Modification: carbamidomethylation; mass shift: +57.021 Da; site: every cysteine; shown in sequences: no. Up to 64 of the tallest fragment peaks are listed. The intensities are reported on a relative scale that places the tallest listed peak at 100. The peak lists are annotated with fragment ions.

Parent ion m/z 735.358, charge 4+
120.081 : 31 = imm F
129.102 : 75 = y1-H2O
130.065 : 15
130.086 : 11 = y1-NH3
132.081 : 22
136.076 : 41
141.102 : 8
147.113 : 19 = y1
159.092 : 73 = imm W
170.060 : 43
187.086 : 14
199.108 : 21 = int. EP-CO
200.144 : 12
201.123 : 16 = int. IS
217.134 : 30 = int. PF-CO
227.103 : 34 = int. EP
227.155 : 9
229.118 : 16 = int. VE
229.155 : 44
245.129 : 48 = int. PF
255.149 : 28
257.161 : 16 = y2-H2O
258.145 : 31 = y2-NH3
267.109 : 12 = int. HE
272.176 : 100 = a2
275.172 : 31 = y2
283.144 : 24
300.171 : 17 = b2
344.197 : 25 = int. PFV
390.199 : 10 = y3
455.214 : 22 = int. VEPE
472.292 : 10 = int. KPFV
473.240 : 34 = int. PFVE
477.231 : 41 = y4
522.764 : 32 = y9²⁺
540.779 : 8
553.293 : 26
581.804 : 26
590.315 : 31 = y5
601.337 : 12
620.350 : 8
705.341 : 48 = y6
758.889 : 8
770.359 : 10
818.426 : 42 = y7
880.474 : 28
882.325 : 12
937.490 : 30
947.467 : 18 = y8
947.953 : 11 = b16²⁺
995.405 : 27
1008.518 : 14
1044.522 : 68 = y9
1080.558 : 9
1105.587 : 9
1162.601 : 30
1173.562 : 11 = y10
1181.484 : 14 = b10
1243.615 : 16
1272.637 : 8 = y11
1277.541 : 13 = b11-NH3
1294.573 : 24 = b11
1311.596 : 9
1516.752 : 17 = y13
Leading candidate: WINAGHEEDELKPFVEPELDISDQK
Match confidence: very strong
Mods: none
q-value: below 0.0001
Protein: MAP/microtubule affinity-regulating kinase 3 (MARK3, P27448)
Residues: 306-330
Measured neutral mass: 2937.403 Da
Residues whose order the peaks leave open: W1-I2, N3-E10, P13-F14

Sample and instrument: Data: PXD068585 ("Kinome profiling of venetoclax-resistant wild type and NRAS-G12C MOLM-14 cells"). Taxon: Homo sapiens. Sample details: strain: MOLM-14; material: cells; genotype: NRAS G12C; extract: multiplexed kinase inhibitor bead enrichment. The sample was digested using trypsin. MS/MS on Q Exactive HF, fragmentation by HCD.